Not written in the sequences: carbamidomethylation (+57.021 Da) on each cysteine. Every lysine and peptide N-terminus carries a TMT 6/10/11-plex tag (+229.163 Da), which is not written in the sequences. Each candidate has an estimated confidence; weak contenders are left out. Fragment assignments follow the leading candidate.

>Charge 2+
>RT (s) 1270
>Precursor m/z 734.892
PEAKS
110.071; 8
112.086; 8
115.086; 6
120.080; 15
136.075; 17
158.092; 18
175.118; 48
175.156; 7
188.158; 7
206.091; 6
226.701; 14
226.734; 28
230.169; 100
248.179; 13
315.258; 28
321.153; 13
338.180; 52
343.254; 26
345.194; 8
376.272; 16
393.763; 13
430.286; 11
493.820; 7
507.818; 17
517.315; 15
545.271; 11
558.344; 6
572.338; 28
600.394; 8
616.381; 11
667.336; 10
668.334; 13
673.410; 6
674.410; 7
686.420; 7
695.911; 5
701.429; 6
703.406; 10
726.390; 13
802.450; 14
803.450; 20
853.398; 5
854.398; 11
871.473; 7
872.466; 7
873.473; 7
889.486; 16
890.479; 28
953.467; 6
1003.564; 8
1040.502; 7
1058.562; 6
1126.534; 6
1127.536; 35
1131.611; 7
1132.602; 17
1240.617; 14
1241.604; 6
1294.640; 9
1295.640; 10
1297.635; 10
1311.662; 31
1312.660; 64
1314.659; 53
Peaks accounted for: y1 (175.118); y2 (338.180); y5 (667.336); y7 (853.398); y10 (1126.534); b1 (343.254); b2 (430.286); b3 (517.315); b4 (616.381); b5 (673.410); b6 (802.450); b7 (889.486); b9 (1131.611); b10 (1294.640); y1-NH3 (158.092); y2-NH3 (321.153); b7-H2O (871.473); a1 (315.258); prec-NH3++ (726.390); imm. R-NH3 (112.086); imm. Y (136.075); intact tag (230.169); b7-H2O 13C (872.466); b7-H2O 13C2 (873.473); b10 13C (1295.640)
Peptide call: LSSVGESIEYR
Certainty: firm, 99%
Other possibilities: none
Mods: only the fixed ones | Chemical formula: C61[13C]4H106N15[15N]O22 | Calculated monoisotopic mass: 1467.7772 Da | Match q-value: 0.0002 | Species: Arabidopsis thaliana | Neutral mass: 1467.769 Da | Residues whose order the peaks leave open: I8-E9

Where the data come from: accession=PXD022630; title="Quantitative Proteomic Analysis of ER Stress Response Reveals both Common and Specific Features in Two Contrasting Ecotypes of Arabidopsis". The material is from Arabidopsis thaliana. Sample conditions: material: whole seedlings. Cleavage enzyme: trypsin. MS2 spectra: HCD, acquired on Q Exactive.